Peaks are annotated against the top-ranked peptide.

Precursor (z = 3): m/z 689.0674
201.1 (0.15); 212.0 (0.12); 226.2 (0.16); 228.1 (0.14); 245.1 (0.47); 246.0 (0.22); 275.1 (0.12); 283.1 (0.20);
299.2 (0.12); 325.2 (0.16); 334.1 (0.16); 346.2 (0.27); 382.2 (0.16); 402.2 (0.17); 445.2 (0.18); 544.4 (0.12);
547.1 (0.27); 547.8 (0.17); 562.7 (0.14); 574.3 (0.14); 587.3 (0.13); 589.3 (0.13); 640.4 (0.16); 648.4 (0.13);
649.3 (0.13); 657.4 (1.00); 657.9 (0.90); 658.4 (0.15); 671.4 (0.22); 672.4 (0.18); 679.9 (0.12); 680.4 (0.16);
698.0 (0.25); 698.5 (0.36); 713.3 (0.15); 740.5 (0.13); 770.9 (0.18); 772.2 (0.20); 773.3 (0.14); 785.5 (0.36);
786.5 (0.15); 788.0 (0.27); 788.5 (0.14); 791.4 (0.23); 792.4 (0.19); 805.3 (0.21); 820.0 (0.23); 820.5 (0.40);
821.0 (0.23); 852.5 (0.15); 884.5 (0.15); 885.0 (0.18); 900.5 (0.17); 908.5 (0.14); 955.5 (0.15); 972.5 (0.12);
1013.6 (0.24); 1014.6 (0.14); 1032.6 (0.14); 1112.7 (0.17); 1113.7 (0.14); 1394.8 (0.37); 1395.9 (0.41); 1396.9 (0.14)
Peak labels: y3 275.1, y4 346.2, y5 445.2, y6 544.4, y8 785.5, y9 900.5, y10 1013.6, y11 1112.7, y14 1394.8, y16^2 820.0, b3 299.2, b7 671.4, y2-17 201.1, b12-18^2 or b17^3 574.3, y8 isotope 786.5, y10 isotope 1014.6, y11 isotope 1113.7
What it could be:
1. GQIGAPM[Oxidation]PGKVIDIKVVAGAK	99%
Modified residues: oxidation on M7
Elemental formula: C92H161N25O26S
Monoisotopic mass: 2064.1765 Da
Mass error: +1.9 ppm
Explained intensity: 24%
Backbone bonds with an ion: 11 of 20
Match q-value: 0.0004
Protein: Pyruvate carboxylase, mitochondrial (PC, P11498)
Protein positions: 1110-1130
Taxon: Homo sapiens

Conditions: The sample is from Homo sapiens. Sample conditions: strain: HEK293A; material: cells; genotype: co-transfected NTD-RRP1B and CTD-PP1g split TurboID; treatment: biotin labeling; time: 4 h biotin labeling; extract: streptavidin affinity purification, on-bead digestion. Protease: trypsin. Tandem mass spectra were obtained on LTQ Orbitrap by means of HCD fragmentation. Fragments were measured at unit resolution, so match them within 0.5 m/z.